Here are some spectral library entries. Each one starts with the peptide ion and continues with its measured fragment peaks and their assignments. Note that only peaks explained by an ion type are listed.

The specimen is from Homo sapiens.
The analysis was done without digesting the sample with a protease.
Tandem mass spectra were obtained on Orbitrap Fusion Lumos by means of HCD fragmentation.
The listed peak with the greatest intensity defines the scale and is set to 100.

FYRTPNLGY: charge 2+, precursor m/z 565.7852
120.081	33	F immonium
136.076	56	Y immonium
171.113	6	internal-LG
182.081	68	y1
212.103	7	internal-PN
239.103	59	y2
283.144	15	a2
325.188	4	internal-PNL
333.174	4	b5++
352.186	5	y3
381.682	7	b6-NH3++
390.196	15	b6++
446.738	6	b7++
466.735	11	b8-NH3++
467.239	18	b3
469.253	4	internal-RTPN
475.249	6	b8++
540.294	5	a4
557.273	7	p-NH3++
563.282	4	y5
568.288	10	b4
751.390	11	a6
762.360	5	b6-NH3
779.384	100	b6
802.421	7	y7-H2O
820.433	25	y7
864.474	61	a7
875.448	4	b7-NH3
892.468	48	b7
921.496	11	a8
932.463	11	b8-NH3
949.490	58	b8
983.496	12	y8
Assignment confidence: very high

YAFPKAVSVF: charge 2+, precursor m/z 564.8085
120.081	92	F immonium
136.076	51	Y immonium
159.113	9	internal-VS-CO
166.086	100	y1
171.113	3	internal-AV
187.108	6	internal-VS
207.113	49	a2
226.155	14	internal-PK
235.108	54	b2
265.155	10	y2
297.192	4	internal-PKA
373.223	3	internal-FPK
382.176	11	b3
396.260	14	internal-PKAV
444.259	5	internal-AFPK
473.760	3	b9-NH3++
483.292	28	internal-PKAVS
582.361	59	internal-PKAVSV
650.389	5	y6
678.362	11	b6
729.430	33	y7-H2O
747.441	45	y7
777.430	15	b7
846.451	35	b8-H2O
864.462	49	b8
894.508	20	y8
935.538	4	a9
945.521	5	b9-H2O
946.519	6	b9-H2O 13C
963.529	19	b9
Assignment confidence: very high

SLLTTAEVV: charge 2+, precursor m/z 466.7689
118.086	100	y1
173.092	10	internal-TA
173.128	95	a2
183.113	7	b2-H2O
201.087	15	internal-AE
201.123	54	b2
215.139	10	internal-LT
217.155	41	y2
229.118	8	internal-EV
300.156	11	internal-AEV
302.134	24	internal-TAE
314.207	17	b3
397.245	14	b4-H2O
401.205	8	internal-TAEV
403.182	26	internal-TTAE
415.254	14	b4
498.294	15	b5-H2O
569.329	29	b6-H2O
587.341	18	b6
698.373	32	b7-H2O
716.382	14	b7
Assignment confidence: very high